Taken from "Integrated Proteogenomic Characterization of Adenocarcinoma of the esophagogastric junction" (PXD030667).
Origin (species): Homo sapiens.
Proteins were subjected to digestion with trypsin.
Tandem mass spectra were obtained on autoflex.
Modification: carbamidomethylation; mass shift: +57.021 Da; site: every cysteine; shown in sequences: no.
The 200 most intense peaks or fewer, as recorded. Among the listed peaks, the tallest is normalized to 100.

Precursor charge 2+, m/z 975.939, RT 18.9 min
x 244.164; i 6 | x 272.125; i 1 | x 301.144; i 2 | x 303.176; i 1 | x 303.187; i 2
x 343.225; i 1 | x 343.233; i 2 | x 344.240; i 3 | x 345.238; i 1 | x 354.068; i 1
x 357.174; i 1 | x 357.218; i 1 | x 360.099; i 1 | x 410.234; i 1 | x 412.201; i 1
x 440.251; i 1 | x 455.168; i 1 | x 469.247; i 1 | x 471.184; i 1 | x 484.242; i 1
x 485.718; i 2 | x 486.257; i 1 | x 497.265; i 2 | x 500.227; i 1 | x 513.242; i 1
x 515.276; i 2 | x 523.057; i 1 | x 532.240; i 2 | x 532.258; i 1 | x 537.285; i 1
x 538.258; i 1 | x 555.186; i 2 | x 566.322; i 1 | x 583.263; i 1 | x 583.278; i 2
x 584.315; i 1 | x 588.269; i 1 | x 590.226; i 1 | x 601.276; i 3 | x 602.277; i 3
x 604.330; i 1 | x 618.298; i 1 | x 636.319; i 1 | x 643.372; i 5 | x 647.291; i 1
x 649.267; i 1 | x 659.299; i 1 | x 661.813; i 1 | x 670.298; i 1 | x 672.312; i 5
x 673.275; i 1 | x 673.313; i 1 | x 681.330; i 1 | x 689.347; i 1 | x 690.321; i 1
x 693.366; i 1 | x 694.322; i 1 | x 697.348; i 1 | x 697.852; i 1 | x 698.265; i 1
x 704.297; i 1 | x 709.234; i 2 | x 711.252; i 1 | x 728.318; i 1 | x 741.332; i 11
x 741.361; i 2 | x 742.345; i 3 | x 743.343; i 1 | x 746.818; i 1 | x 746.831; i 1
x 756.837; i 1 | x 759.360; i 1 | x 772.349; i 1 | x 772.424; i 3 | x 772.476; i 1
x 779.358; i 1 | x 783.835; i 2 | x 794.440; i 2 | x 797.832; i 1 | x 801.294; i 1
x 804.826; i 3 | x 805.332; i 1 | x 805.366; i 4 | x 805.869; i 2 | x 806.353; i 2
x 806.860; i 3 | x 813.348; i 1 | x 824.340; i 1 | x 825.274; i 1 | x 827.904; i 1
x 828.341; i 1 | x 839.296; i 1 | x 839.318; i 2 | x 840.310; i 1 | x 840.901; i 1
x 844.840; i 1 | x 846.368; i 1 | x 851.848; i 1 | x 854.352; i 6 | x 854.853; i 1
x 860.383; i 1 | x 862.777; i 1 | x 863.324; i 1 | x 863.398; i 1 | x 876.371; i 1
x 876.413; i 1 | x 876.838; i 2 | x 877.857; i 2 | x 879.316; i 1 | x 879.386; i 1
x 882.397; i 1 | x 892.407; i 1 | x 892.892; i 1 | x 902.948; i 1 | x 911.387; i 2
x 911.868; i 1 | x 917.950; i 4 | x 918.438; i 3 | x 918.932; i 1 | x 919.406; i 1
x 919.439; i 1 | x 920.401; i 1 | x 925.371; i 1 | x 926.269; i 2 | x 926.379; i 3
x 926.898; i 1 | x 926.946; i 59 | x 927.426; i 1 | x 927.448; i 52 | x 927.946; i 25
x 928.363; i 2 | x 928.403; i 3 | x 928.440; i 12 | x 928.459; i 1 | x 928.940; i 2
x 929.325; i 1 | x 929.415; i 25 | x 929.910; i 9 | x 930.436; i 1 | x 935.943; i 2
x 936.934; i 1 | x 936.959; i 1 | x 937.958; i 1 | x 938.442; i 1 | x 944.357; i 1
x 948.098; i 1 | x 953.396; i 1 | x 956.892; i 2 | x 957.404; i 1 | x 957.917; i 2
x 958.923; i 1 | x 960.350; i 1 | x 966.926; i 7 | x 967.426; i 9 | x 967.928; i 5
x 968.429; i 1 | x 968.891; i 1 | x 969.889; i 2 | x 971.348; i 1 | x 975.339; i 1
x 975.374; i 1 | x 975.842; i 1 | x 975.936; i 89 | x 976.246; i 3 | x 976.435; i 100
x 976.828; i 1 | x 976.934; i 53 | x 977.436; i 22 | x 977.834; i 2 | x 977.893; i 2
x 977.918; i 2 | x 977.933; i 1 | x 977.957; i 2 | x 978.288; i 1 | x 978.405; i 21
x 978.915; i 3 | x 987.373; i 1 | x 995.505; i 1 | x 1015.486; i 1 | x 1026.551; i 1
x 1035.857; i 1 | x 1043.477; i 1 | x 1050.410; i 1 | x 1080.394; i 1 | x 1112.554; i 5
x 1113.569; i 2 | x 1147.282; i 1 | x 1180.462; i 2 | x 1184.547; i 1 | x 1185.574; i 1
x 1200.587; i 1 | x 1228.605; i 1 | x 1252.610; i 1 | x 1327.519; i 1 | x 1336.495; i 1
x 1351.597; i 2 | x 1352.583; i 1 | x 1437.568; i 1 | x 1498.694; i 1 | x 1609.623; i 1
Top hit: KLDEDAS[+79.9663]PNEEKGDVPK [99%]
Modified residues: phosphorylation on S7 | Formula: C78H128N21O35P | Monoisotopic mass: 1949.8619 Da | Intensity explained: 66% | Protein match: Kinesin light chain 2 (KLC2, Q9H0B6) | Protein positions: 145-161 | Measured neutral mass: 1949.863 Da | Order not shown by the fragments: K1-D3, G13-D14, P16-K17
Ions assigned:
ion	m/z
y2	244.16
y3	343.23
y5	515.28
y6	643.37
y7	772.42
y9	1015.49
y10	1112.55
y14^2+	797.83
b3	357.22
b4	486.26
b5	601.28
b6	672.31
b7	839.32
b9	1050.41
b10^2+	590.23
b14^2+	804.83
b15^2+	854.35
y4-18	440.25
y5-18	497.27
y12-98	1252.61
y15-98^2+	806.35
b5-18	583.28
b7-98	741.33
b15-98^2+	805.37
parent-98^2+	926.95
parent-18^2+	966.93
parent-17^2+	967.43
parent^2+	975.94
internal GDV	272.13
internal DAS[+79.9663]	354.07
b6 M+1	673.31
b14^2+ M+1	805.33
b15-98^2+ M+1	805.87
y15-98^2+ M+1	806.86
b15^2+ M+1	854.85
parent-98^2+ M+1	927.45
parent-98^2+ M+2	927.95
parent-98^2+ M+3	928.44
parent-17^2+ M+1	967.93
parent-17^2+ M+2	968.43
parent^2+ M+1	976.44
parent^2+ M+2	976.93
parent^2+ M+3	977.44